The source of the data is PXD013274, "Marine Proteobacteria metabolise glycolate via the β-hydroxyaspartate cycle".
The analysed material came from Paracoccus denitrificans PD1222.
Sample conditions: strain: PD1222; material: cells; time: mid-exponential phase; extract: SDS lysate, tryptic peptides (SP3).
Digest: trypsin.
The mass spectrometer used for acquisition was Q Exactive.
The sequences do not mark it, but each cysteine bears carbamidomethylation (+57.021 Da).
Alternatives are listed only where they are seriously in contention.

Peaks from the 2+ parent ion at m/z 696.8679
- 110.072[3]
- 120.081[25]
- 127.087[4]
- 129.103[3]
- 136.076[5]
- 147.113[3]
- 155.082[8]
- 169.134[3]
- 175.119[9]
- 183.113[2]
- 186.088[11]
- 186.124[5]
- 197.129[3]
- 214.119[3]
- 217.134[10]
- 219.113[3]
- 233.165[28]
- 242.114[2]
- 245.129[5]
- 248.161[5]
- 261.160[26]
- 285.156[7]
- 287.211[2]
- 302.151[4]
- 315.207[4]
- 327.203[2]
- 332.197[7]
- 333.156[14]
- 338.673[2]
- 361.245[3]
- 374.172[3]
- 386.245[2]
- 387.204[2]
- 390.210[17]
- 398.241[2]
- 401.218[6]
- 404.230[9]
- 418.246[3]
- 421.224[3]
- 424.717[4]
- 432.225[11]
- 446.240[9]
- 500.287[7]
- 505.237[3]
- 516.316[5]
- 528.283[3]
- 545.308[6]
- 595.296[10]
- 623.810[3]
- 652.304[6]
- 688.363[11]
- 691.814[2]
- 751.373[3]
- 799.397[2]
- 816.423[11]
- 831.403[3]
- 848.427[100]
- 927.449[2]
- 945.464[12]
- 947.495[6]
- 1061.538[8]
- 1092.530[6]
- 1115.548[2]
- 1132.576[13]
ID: IFANVPVFDTGGR
Estimated probability: 99%
Modifications: none; Error: +1.1 ppm; Share of listed intensity explained: 67%; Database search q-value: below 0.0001; From protein: Sulfate ABC transporter, periplasmic sulfate-binding protein (Pden_1798, A1B301); Protein positions: 183-195; Order not fixed by the main ion series: I1-F2, T10-G12
What each peak is:
- 110.072[3] (?)
- 120.081[25] (F immonium)
- 127.087[4] (?)
- 129.103[3] (?)
- 136.076[5] (?)
- 147.113[3] (?)
- 155.082[8] (?)
- 169.134[3] (VP-CO internal)
- 175.119[9] (y1)
- 183.113[2] (?)
- 186.088[11] (AN internal)
- 186.124[5] (NV-CO internal)
- 197.129[3] (VP internal)
- 214.119[3] (NV internal)
- 217.134[10] (?)
- 219.113[3] (FA internal)
- 233.165[28] (a2)
- 242.114[2] (?)
- 245.129[5] (?)
- 248.161[5] (?)
- 261.160[26] (b2)
- 285.156[7] (ANV internal)
- 287.211[2] (?)
- 302.151[4] (?)
- 315.207[4] (?)
- 327.203[2] (?)
- 332.197[7] (b3)
- 333.156[14] (FAN internal)
- 338.673[2] (?)
- 361.245[3] (?)
- 374.172[3] (?)
- 386.245[2] (?)
- 387.204[2] (?)
- 390.210[17] (y4)
- 398.241[2] (?)
- 401.218[6] (?)
- 404.230[9] (?)
- 418.246[3] (a4)
- 421.224[3] (?)
- 424.717[4] (y8^2+)
- 432.225[11] (FANV internal)
- 446.240[9] (b4)
- 500.287[7] (?)
- 505.237[3] (y5)
- 516.316[5] (?)
- 528.283[3] (b5-NH3)
- 545.308[6] (b5)
- 595.296[10] (?)
- 623.810[3] (?)
- 652.304[6] (y6)
- 688.363[11] (?)
- 691.814[2] (?)
- 751.373[3] (y7)
- 799.397[2] (?)
- 816.423[11] (?)
- 831.403[3] (y8-NH3)
- 848.427[100] (y8)
- 927.449[2] (?)
- 945.464[12] (?)
- 947.495[6] (y9)
- 1061.538[8] (y10)
- 1092.530[6] (?)
- 1115.548[2] (y11-NH3)
- 1132.576[13] (y11)